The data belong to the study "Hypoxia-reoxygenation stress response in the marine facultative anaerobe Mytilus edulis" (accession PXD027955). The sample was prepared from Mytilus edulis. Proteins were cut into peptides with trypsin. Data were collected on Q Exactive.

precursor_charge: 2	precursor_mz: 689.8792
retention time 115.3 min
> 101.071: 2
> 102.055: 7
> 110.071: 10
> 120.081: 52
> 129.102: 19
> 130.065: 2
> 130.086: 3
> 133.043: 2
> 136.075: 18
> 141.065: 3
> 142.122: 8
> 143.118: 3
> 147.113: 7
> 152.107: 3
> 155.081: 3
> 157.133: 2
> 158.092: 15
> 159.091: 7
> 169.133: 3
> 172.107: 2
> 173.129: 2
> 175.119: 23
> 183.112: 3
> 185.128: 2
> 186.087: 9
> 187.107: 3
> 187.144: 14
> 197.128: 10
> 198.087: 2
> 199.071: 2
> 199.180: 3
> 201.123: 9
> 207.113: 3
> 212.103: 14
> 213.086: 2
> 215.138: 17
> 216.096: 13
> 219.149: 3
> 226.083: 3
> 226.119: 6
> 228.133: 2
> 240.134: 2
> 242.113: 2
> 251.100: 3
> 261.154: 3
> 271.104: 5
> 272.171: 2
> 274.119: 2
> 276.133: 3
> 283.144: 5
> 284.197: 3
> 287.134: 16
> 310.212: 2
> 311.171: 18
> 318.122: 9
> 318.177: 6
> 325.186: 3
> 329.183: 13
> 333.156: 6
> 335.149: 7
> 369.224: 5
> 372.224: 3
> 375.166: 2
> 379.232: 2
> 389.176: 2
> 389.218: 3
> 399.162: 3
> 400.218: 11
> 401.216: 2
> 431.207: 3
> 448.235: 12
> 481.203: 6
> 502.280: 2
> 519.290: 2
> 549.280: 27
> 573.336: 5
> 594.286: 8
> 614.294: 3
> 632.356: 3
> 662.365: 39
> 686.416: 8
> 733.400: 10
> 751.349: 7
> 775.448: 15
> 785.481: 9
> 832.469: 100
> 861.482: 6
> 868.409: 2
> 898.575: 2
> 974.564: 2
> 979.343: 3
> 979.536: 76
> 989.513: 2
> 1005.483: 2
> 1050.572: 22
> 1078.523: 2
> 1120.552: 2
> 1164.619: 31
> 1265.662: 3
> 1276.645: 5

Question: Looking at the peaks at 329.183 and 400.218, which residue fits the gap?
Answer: A difference of 71.035 is observed; it matches alanine (A), residue mass 71.037.

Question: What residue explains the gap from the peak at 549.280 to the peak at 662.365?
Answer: It works out to 113.085, which fits leucine or isoleucine (L/I) (residue mass 113.084).

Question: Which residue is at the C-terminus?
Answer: Arginine, written R.

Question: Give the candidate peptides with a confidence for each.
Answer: LTNAFGLLTLC(+57.02)R (near certain)

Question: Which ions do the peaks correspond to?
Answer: 175.119 = y1, 335.149 = y2, 448.235 = y3, 549.280 = y4, 662.365 = y5, 775.448 = y6, 832.469 = y7, 979.536 = y8, 1050.572 = y9, 1164.619 = y10, 1265.662 = y11, 215.138 = b2, 329.183 = b3, 400.218 = b4, 158.092 = y1-NH3, 318.122 = y2-NH3, 431.207 = y3-NH3, 197.128 = b2-H2O, 311.171 = b3-H2O, 187.144 = a2, 372.224 = a4, 186.087 = int NA, 198.087 = int TN-H2O, 216.096 = int TN, 274.119 = int LC(+57.02), 276.133 = int AFG, 284.197 = int GLL, 287.134 = int TNA, 333.156 = int NAF, 375.166 = int TLC(+57.02), 389.218 = int AFGL, 120.081 = F immonium, 133.043 = C(cam) immonium